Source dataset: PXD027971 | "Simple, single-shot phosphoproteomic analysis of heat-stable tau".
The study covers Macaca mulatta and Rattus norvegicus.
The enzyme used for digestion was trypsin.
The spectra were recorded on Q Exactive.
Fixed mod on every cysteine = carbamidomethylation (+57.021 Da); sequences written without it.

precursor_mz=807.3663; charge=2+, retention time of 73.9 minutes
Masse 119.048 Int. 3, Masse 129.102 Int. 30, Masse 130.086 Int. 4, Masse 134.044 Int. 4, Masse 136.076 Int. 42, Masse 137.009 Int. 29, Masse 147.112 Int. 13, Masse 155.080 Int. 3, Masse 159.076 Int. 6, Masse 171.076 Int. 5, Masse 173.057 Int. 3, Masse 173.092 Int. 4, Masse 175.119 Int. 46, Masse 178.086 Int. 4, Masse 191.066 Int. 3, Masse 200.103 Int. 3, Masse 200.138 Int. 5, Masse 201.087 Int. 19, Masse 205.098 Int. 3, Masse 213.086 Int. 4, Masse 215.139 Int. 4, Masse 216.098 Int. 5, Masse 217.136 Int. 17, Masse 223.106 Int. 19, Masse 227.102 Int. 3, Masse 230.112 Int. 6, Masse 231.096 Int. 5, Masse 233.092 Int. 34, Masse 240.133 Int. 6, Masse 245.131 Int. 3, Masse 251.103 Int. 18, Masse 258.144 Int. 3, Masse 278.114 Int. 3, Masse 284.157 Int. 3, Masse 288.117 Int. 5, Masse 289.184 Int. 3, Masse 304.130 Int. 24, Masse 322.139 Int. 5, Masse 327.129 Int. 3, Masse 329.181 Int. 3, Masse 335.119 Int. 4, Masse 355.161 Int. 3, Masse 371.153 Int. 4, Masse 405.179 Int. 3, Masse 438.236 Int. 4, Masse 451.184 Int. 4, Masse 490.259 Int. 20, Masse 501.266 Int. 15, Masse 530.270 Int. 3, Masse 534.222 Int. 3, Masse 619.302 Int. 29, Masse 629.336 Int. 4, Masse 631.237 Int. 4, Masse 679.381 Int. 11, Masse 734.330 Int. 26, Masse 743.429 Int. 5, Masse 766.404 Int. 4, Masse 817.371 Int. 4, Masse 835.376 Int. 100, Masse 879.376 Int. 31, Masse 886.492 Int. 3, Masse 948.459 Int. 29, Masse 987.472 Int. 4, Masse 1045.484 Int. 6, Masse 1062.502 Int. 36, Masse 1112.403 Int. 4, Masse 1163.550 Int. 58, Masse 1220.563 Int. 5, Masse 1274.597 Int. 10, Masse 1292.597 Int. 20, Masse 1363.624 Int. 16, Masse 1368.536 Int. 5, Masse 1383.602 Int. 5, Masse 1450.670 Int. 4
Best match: YSAQ[+0.9840]TNITDESLDR [confident]
Modifications: deamidation on Q4 | Formula: C66H104N18O29 | Mass error: -2.2 ppm | Matched intensity: 68% | Backbone bonds with an ion: 11 of 13 | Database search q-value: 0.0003 | Neutral mass: 1612.718 Da | Order not fixed by the main ion series: S11-D13
Fragment ions:
- 136.076: Imm-Y
- 159.076: internal SA
- 173.092: internal AQ[+0.9840]-CO
- 175.119: y1
- 201.087: internal AQ[+0.9840]
- 213.086: internal Q[+0.9840]T-H2O
- 215.139: internal IT
- 216.098: internal TN
- 223.106: a2
- 231.096: internal Q[+0.9840]T
- 233.092: b2-H2O
- 251.103: b2
- 288.117: internal SAQ[+0.9840]
- 304.130: b3-H2O
- 322.139: b3
- 329.181: internal TNI
- 451.184: b4
- 490.259: y4
- 534.222: b5-H2O
- 619.302: y5
- 734.330: y6
- 817.371: y7-H2O
- 835.376: y7
- 948.459: y8
- 1045.484: y9-NH3
- 1062.502: y9
- 1163.550: y10
- 1274.597: y11-H2O
- 1292.597: y11
- 1363.624: y12
- 1450.670: y13